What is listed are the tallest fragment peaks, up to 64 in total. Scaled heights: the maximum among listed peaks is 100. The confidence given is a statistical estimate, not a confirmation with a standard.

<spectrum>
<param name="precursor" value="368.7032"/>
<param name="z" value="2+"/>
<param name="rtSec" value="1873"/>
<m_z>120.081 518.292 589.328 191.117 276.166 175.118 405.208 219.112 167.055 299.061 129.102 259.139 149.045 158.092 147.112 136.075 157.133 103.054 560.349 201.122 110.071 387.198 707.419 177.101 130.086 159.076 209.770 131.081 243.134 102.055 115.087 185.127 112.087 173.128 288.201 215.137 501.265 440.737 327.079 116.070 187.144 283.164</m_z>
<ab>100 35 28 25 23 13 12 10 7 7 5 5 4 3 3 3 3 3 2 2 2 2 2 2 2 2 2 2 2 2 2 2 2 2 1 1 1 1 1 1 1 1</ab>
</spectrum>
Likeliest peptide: FADKAGK
Estimated confidence: likely, 70%
Measured neutral mass: 735.392 Da
Peak labels: 120.081 (imm. F), 129.102 (y1-H2O+), 130.086 (y1-NH3+), 147.112 (y1+), 191.117 (a2+), 219.112 (b2+), 501.265 (y5-NH3+), 518.292 (y5+), 589.328 (y6+)

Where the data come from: Peptides were generated by digestion with trypsin. MS used: Q Exactive HF.